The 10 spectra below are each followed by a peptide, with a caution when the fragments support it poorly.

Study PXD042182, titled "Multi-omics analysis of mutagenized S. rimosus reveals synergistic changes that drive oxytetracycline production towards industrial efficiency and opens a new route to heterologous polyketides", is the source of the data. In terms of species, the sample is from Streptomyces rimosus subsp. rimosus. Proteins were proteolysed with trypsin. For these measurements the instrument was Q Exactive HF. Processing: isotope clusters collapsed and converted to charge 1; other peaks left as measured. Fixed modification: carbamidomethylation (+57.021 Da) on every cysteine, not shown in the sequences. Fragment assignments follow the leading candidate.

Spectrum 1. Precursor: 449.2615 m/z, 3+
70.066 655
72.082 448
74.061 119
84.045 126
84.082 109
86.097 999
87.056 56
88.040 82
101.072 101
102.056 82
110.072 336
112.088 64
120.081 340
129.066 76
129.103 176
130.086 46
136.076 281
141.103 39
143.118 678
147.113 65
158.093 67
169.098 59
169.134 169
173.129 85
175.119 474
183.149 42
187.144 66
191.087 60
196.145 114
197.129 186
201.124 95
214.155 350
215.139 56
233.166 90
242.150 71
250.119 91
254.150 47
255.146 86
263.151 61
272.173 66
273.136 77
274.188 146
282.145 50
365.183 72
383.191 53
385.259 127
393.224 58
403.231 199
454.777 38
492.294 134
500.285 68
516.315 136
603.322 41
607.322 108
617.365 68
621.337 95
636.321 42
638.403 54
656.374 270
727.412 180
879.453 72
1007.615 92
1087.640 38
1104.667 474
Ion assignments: none
Peptide: none found
Neutral mass: 1344.763 Da

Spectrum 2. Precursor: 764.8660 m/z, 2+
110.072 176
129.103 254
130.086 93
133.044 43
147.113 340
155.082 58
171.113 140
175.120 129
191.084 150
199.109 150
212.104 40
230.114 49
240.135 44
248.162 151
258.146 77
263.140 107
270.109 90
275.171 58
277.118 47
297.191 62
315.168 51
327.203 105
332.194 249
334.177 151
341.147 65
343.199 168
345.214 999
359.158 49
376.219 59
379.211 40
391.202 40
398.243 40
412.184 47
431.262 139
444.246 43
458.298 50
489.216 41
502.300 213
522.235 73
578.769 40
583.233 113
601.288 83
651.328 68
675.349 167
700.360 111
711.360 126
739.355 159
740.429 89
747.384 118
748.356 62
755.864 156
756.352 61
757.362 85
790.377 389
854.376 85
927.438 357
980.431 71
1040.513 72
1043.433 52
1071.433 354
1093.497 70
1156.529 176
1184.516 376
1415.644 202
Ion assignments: none
Peptide: none found
Neutral mass: 1527.717 Da

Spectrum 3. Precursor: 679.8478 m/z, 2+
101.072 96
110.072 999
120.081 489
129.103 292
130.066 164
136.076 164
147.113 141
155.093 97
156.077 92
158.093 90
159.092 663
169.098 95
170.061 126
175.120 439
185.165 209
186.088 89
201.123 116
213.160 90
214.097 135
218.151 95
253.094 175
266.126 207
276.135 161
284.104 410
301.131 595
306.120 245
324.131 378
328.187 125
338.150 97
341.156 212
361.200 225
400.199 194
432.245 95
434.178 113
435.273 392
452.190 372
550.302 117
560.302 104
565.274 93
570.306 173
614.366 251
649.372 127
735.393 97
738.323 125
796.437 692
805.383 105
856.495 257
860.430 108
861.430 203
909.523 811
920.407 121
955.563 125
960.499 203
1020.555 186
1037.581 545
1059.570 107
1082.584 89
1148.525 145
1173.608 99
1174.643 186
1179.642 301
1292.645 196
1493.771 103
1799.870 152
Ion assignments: none
Peptide: unassigned
Neutral mass: 1357.681 Da

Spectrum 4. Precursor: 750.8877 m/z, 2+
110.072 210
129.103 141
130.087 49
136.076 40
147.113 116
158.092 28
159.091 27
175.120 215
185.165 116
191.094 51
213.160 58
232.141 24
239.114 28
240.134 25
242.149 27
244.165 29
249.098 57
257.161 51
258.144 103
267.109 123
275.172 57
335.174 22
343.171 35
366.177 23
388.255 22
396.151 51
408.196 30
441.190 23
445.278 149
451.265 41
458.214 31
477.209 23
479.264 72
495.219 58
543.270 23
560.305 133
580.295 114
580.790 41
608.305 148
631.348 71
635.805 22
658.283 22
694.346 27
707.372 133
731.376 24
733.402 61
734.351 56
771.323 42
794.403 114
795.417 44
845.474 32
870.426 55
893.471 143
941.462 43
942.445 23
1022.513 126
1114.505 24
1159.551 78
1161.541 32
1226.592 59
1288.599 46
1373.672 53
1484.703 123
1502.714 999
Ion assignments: none
Peptide: no peptide assigned
Neutral mass: 1499.761 Da

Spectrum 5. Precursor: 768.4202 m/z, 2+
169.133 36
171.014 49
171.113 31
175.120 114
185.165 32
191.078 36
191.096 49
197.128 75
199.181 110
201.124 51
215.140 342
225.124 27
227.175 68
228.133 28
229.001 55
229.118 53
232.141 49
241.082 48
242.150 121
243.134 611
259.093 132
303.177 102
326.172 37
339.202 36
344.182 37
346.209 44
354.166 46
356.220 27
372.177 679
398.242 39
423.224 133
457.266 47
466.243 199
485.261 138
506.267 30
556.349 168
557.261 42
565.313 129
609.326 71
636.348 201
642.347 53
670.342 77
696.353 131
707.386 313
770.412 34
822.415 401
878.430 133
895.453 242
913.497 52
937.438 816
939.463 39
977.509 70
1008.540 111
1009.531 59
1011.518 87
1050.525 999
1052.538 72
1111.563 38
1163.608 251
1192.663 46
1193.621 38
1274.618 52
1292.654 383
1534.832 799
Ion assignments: none
Peptide: not identified
Neutral mass: 1534.826 Da

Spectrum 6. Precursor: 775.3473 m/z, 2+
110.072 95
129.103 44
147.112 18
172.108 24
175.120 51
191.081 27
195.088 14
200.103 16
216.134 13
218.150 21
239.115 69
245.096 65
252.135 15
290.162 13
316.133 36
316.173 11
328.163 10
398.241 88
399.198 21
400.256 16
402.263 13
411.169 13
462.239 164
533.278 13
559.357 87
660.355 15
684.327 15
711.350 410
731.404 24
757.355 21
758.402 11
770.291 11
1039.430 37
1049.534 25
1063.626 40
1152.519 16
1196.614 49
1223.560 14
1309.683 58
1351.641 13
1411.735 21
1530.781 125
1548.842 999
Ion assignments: none
Peptide: unidentified
Neutral mass: 1548.680 Da

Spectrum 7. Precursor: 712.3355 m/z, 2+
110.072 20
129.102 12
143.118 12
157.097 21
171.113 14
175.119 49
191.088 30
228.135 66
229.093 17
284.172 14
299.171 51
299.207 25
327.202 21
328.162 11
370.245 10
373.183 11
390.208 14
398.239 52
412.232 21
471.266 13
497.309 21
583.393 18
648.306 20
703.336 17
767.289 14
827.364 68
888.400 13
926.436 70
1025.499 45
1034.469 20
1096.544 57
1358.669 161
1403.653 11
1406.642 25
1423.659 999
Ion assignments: none
Peptide: no reliable match
Neutral mass: 1422.656 Da

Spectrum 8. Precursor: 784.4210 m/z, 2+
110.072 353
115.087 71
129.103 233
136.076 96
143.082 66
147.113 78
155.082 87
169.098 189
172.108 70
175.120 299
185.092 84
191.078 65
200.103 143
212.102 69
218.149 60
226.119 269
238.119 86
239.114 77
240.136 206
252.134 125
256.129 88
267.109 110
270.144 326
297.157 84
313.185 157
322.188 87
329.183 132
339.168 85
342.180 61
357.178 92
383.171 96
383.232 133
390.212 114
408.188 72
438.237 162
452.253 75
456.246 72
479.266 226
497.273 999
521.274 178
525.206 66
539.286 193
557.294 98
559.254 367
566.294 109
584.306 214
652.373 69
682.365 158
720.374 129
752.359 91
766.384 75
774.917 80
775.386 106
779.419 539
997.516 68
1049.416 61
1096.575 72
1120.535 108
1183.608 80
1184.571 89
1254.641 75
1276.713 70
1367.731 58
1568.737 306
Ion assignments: none
Peptide: unidentified
Neutral mass: 1566.827 Da

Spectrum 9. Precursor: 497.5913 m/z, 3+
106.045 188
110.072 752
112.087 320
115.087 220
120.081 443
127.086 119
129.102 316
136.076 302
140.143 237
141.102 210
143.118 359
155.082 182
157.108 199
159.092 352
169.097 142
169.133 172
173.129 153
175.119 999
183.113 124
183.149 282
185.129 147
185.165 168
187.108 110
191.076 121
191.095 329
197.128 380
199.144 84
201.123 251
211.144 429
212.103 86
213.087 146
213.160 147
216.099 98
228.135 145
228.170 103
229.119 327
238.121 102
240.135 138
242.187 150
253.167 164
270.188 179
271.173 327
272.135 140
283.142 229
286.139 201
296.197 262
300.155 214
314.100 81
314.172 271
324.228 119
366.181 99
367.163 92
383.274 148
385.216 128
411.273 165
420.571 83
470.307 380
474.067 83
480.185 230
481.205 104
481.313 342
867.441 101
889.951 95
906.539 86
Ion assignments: none
Peptide: no peptide assigned
Neutral mass: 1489.752 Da

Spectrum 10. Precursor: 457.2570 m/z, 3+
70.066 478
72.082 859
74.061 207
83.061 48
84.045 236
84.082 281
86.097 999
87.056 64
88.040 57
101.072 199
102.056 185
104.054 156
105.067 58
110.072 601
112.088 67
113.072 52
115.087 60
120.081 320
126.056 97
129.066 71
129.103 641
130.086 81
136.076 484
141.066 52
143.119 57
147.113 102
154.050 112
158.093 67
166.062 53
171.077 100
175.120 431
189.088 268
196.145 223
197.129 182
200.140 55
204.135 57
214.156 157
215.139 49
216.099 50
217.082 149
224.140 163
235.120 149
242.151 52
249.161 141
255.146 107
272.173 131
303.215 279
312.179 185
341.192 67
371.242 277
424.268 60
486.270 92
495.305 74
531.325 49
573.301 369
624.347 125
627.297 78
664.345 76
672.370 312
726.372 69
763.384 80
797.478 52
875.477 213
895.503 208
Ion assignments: none
Peptide: no reliable match
Neutral mass: 1368.749 Da